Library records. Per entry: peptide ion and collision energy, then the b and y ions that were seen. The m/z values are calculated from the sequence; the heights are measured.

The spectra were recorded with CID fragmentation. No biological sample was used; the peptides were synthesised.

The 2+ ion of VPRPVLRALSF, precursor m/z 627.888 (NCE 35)
1155.70;1 = y10
1089.69;1 = b10
1058.65;1 = y9
1002.66;1 = b9
902.55;100 = y8
889.57;1 = b8
818.54;1 = b7
805.49;2 = y7
706.42;3 = y6
662.43;7 = b6
593.34;5 = y5
578.35;11 = y10^2
549.35;5 = b5
545.35;24 = b10^2
529.83;31 = y9^2
501.83;11 = b9^2
451.78;3 = y8^2
450.28;1 = b4
445.29;8 = b8^2
437.24;13 = y4
409.77;22 = b7^2
403.25;1 = y7^2
366.20;1 = y3
353.23;16 = b3
297.17;1 = y5^2
275.18;1 = b5^2
253.12;10 = y2
197.13;1 = b2

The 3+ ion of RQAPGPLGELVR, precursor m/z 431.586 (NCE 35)
906.48;2 = b9
840.49;1 = y8
783.47;1 = y7
777.44;1 = b8
720.42;8 = b7
686.42;9 = y6
607.33;1 = b6
573.34;100 = y5
559.82;13 = b11^2
516.31;24 = y4
510.29;71 = b10^2
510.28;71 = b5
504.80;2 = y10^2
469.28;25 = y9^2
453.74;27 = b9^2
420.75;1 = y8^2
392.24;32 = y7^2
389.22;48 = b8^2
387.27;16 = y3
360.71;86 = b7^2
356.20;9 = b3
304.17;57 = b6^2
287.17;8 = y5^2
285.17;1 = b2
274.19;15 = y2
258.66;1 = y4^2
255.64;2 = b5^2
227.13;1 = b4^2
194.14;1 = y3^2
175.12;4 = y1
143.09;1 = b2^2

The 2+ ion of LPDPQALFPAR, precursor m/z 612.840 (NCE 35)
1111.59;5 = y10
1050.56;4 = b10
1014.54;28 = y9
979.52;2 = b9
899.51;77 = y8
882.47;15 = b8
802.46;12 = y7
735.40;15 = b7
674.40;27 = y6
622.32;12 = b6
603.36;100 = y5
556.30;71 = y10^2
551.28;10 = b5
507.77;10 = y9^2
490.28;47 = y4
450.26;75 = y8^2
423.22;2 = b4
401.73;2 = y7^2
343.21;27 = y3
337.70;2 = y6^2
326.17;22 = b3
302.18;1 = y5^2
246.16;1 = y2
211.14;3 = b2
175.12;2 = y1

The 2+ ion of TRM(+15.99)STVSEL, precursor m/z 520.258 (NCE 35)
908.41;23 = b8
782.36;5 = y7
779.37;27 = b7
692.34;75 = b6
635.32;1 = y6
593.27;13 = b5
548.29;1 = y5
492.22;5 = b4
469.73;1 = y8^2
454.71;100 = b8^2
447.24;9 = y4
405.19;3 = b3
390.19;2 = b7^2
348.18;29 = y3
346.67;1 = b6^2
297.14;1 = b5^2
261.14;7 = y2
258.16;3 = b2

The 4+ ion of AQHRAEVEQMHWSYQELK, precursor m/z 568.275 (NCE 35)
1221.57;1 = y9
1180.55;2 = b10
1090.53;1 = y8
1062.49;1 = b17^2
1049.51;1 = b9
1005.95;8 = b16^2
967.46;1 = y15^2
953.47;12 = y7
941.43;12 = b15^2
921.45;1 = b8
889.41;4 = y14^2
877.40;4 = b14^2
853.90;1 = y13^2
795.87;4 = b13^2
792.41;1 = b7
789.37;8 = y12^2
767.39;13 = y6
752.35;3 = b12^2
739.84;3 = y11^2
733.68;3 = y17^3
693.34;3 = b6
691.00;100 = y16^3
680.36;4 = y5
675.32;1 = y10^2
670.97;13 = b16^3
659.31;13 = b11^2
645.31;18 = y15^3
627.95;12 = b15^3
593.28;1 = y14^3
590.78;13 = b10^2
585.27;2 = b14^3
530.91;6 = b13^3
526.59;4 = y12^3
525.26;14 = b9^2
517.30;1 = y4
501.90;10 = b12^3
493.56;2 = y11^3
493.26;2 = b4
477.24;6 = y7^2
461.23;3 = b8^2
450.55;1 = y10^3
439.88;9 = b11^3
407.86;1 = y9^3
396.71;5 = b7^2
394.19;1 = b10^3
389.24;1 = y3
384.20;1 = y6^2
364.18;1 = y8^3
350.51;1 = b9^3
347.17;5 = b6^2
337.16;1 = b3
282.65;1 = b5^2
260.20;14 = y2
259.15;1 = y4^2
247.14;3 = b4^2
231.79;1 = b6^3
200.10;4 = b2
195.12;1 = y3^2
169.08;1 = b3^2

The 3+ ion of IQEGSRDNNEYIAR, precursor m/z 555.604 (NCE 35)
1306.57;1 = b11
1143.50;1 = b10
1014.46;1 = b9
994.46;1 = y8
900.42;1 = b8
879.43;1 = y7
786.37;1 = b7
776.36;36 = y13^2
765.39;1 = y6
745.85;1 = b13^2
712.33;100 = y12^2
671.35;1 = b6
653.79;2 = b11^2
651.35;4 = y5
647.81;30 = y11^2
575.78;1 = y9^2
572.25;8 = b10^2
522.30;15 = y4
507.73;3 = b9^2
440.22;2 = y7^2
428.21;1 = b4
393.69;1 = b7^2
383.20;1 = y6^2
371.19;7 = b3
359.24;5 = y3
336.18;1 = b6^2
326.18;1 = y5^2
261.66;1 = y4^2
246.16;2 = y2
242.15;26 = b2
180.12;1 = y3^2
175.12;1 = y1

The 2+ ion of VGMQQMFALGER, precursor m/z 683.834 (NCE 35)
1267.59;5 = y11
1210.57;3 = y10
1192.55;13 = b11
1079.53;20 = y9
1063.51;8 = b10
1006.48;49 = b9
951.47;86 = y8
893.40;32 = b8
823.41;98 = y7
822.36;23 = b7
692.37;100 = y6
675.30;70 = b6
634.30;13 = y11^2
605.79;41 = y10^2
545.30;85 = y5
544.25;21 = b5
540.27;21 = y9^2
476.24;1 = y8^2
474.27;59 = y4
416.20;15 = b4
412.21;1 = y7^2
361.18;80 = y3
304.16;7 = y2
288.14;4 = b3

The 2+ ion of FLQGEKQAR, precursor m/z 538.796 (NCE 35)
929.52;34 = y8
902.47;100 = b8
831.44;7 = b7
816.43;23 = y7
703.38;9 = b6
688.37;76 = y6
631.35;33 = y5
575.28;20 = b5
502.31;66 = y4
465.26;59 = y8^2
446.24;40 = b4
416.22;24 = b7^2
389.22;15 = b3
374.21;22 = y3
352.19;8 = b6^2
316.18;7 = y5^2
261.16;56 = b2
246.16;13 = y2
175.12;63 = y1